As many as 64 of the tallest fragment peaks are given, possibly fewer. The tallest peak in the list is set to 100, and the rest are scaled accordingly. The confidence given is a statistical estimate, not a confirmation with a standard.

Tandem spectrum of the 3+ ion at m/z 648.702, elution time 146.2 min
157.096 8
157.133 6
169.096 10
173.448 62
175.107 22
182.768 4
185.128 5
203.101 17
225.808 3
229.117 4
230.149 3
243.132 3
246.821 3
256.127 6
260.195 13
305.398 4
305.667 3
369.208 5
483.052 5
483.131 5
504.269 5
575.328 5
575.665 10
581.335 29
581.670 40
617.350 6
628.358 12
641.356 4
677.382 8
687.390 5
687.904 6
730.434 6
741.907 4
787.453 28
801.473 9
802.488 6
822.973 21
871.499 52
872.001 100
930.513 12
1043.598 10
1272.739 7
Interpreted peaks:
- 260.195: y2+
- 504.269: y4+
- 617.350: y5+
- 730.434: y6+
- 801.473: y7+
- 930.513: y8+
- 1043.598: y9+
- 1272.739: y11+
- 687.390: y12++
- 787.453: y14++
- 822.973: y15++
- 871.499: y16++
- 581.335: y16+++
- 203.101: b2+
- 628.358: y11-NH3++
- 175.107: a2+
- 256.127: internal-PAS
- 581.670: y16+++ isotope
- 872.001: y16++ isotope
Proposed sequence: TTPASLTTKIEALLDEIK 99%
Mods: none | Chemical formula: C86H150N20O30 | Backbone bonds with an ion: 12 of 17 | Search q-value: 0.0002 | Protein match: Alanine--tRNA ligase (alaS, A0AA41K6W0) | Protein positions: 733-750 | Precursor neutral mass: 1943.084 Da | Order not shown by the fragments: S5-L6, T8-K9, D15-E16, I17-K18

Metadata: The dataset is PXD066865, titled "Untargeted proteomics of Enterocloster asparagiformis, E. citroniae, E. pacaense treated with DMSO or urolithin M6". Digestion protease: trypsin. Source instrument: Orbitrap Fusion.